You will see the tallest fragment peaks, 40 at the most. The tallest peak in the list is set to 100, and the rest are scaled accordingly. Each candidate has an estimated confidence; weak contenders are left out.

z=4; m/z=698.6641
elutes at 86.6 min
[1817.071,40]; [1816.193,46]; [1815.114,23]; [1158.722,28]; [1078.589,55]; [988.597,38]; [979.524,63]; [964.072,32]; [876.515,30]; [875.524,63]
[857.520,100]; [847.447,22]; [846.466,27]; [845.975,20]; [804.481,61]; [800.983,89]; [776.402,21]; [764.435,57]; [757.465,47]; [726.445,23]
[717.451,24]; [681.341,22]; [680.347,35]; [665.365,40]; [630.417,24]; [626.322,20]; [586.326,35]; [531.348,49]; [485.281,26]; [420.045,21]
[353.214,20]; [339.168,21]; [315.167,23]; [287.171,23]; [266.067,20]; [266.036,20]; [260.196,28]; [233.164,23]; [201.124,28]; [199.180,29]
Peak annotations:
m/z 260.196: y2
m/z 531.348: y5
m/z 630.417: y6
m/z 717.451: y7
m/z 804.481: y8
m/z 875.524: y9
m/z 988.597: y10
m/z 1158.722: y12
m/z 757.465: y16++
m/z 800.983: y17++
m/z 857.520: y18++
m/z 964.072: y21++
m/z 665.365: b5
m/z 764.435: b6
m/z 979.524: b9
m/z 1078.589: b10
m/z 845.975: b17++
m/z 201.124: internal-VT
m/z 315.167: internal-VTGG
What it could be:
1. M[Oxidation]KYILVTGGVISGIGKGIIASSVGTILK | almost certain, 99%
Mods: oxidation on M1; Formula: C127H223N31O36S; Theoretical neutral mass: 2790.6293 Da; Mass error: -0.7 ppm; Intensity explained: 61%; From protein: CTP synthase 1 (CTPS1, P17812)

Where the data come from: Source organism: Homo sapiens. Recorded for this sample: strain: HEK293; material: cell lysate; extract: GFP-Trap affinity pull-down. The protease here was trypsin. These are HCD spectra acquired on Q Exactive HF-X.